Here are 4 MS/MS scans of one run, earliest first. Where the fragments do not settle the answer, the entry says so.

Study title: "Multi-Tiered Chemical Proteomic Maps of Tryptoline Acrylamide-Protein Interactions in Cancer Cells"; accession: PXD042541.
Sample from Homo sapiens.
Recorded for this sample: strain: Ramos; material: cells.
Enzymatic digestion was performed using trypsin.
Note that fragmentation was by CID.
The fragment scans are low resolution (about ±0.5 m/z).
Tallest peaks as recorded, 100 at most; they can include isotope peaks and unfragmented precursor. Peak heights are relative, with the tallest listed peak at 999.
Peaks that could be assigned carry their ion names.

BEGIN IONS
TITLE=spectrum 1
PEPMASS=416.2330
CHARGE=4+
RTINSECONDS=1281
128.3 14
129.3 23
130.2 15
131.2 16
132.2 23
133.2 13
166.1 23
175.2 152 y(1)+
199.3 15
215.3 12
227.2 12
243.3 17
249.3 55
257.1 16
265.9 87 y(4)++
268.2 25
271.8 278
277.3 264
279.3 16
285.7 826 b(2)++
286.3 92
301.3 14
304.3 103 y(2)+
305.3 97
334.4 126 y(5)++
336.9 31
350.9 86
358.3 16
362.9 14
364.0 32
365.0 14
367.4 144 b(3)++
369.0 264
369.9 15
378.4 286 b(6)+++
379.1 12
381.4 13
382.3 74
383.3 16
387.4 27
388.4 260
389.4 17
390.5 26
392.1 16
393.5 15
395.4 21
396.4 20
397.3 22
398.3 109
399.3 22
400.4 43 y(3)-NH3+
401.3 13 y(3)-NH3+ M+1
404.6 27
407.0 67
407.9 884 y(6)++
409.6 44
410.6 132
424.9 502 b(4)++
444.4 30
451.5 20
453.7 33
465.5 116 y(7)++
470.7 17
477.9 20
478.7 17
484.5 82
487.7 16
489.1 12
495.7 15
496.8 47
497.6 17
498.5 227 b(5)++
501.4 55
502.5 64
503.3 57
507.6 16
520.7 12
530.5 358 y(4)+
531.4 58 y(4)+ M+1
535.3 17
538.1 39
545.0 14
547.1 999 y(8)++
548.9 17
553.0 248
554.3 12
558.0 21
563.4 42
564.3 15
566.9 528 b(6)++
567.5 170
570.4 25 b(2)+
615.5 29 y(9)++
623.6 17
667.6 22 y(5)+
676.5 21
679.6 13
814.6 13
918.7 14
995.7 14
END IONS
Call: K(tmtpro)HYDFHILER
ID confidence: probable
Other candidates: (tmtpro)-KHYDFHILER [unlikely]
The peaks do not settle the modification site.
Modifications: a TMTpro tag on K1
Source protein: R3H domain-containing protein 1 (R3HDM1, Q15032)
Location: 1086-1095
Order taken from the database: none

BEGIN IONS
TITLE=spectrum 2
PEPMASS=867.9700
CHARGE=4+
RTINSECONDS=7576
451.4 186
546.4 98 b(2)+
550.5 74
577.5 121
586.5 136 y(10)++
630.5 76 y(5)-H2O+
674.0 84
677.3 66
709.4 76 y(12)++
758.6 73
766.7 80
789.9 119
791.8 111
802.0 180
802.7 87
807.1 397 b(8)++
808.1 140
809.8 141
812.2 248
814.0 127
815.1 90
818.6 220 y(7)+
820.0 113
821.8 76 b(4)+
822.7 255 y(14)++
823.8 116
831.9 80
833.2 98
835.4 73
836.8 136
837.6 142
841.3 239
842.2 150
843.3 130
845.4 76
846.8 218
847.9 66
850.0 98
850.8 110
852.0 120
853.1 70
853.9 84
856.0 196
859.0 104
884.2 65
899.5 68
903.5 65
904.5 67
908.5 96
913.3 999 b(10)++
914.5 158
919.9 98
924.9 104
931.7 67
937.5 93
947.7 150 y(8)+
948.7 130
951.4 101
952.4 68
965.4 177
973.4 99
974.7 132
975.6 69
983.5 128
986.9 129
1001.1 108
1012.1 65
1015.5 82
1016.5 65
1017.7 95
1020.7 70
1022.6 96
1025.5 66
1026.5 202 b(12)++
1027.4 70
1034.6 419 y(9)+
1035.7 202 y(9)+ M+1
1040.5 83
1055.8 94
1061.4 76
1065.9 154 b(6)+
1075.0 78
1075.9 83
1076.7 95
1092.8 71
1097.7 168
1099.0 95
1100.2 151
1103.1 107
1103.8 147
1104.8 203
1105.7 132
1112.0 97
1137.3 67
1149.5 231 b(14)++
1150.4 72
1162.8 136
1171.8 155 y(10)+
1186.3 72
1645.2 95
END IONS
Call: (tmtpro)-QIFQEDK(tmtpro)DLVPEFVHSEGLSC(cam)LIR with an M+1 precursor
ID confidence: confident
Modifications: a TMTpro tag on the N-terminus, a TMTpro tag on K7 and carbamidomethylation on C21
Source protein: FH1/FH2 domain-containing protein 1 (FHOD1, Q9Y613)
Location: 144-167
Order taken from the database: Q1-I2, F3-Q4, E5-D6, K7-D8, L9-V10, P11-E12, F13-V14, G18-R24

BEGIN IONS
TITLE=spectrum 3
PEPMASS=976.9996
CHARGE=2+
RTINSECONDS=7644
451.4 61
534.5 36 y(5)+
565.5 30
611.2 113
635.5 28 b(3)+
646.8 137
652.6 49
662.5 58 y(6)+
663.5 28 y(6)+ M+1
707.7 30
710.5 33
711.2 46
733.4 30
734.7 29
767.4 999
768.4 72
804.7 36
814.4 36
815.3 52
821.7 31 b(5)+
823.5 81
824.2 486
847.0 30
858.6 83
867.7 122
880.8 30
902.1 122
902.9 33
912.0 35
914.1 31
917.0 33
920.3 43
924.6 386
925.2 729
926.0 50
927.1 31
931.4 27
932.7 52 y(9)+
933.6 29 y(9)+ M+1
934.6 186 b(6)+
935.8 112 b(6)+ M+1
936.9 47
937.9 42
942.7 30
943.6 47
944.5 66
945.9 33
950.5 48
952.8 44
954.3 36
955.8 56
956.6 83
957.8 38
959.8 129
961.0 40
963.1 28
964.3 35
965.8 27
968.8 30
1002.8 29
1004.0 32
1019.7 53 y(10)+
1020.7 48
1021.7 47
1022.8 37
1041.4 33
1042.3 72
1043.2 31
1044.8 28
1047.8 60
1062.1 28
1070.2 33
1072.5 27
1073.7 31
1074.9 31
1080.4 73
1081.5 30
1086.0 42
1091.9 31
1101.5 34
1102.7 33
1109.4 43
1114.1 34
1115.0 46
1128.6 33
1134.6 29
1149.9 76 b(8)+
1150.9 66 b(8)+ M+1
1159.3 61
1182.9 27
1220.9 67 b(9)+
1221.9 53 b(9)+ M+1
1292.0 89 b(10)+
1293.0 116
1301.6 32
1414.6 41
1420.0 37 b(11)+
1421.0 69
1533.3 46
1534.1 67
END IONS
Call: (tmtpro)-AMQADISQAAQILSSD
ID confidence: likely

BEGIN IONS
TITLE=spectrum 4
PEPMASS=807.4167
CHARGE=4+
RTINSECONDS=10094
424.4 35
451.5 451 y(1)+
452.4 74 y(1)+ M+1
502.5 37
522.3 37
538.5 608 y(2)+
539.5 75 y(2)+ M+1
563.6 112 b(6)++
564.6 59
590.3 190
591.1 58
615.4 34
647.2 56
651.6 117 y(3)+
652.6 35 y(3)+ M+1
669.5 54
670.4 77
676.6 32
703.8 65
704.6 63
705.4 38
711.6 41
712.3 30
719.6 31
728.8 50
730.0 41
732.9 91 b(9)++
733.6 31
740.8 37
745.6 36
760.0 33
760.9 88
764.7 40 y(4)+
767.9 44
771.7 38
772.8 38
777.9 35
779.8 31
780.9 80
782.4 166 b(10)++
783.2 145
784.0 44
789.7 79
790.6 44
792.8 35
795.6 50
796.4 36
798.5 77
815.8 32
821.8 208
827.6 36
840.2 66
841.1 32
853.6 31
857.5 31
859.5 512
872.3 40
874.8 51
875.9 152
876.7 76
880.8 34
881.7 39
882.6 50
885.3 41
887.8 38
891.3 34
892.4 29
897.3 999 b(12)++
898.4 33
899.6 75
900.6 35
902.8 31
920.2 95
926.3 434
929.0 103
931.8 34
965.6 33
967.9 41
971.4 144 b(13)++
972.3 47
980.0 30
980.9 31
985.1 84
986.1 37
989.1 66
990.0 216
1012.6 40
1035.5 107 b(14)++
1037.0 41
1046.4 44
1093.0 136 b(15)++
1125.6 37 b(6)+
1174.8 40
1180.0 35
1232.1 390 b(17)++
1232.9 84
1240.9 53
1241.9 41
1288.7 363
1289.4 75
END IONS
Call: (tmtpro)-MYEHLFPELVDDFQDYDLISK(tmtpro) with an M+1 precursor
ID confidence: likely
Other candidates: (tmtpro)-MYEHLFPELVDDFQ(deam)DYDLISK(tmtpro) [unlikely]
The 1 Da shift has two readings: isotope or deamidation.
Source protein: Cytosolic carboxypeptidase 1 (AGTPBP1, Q9UPW5)
Location: 421-441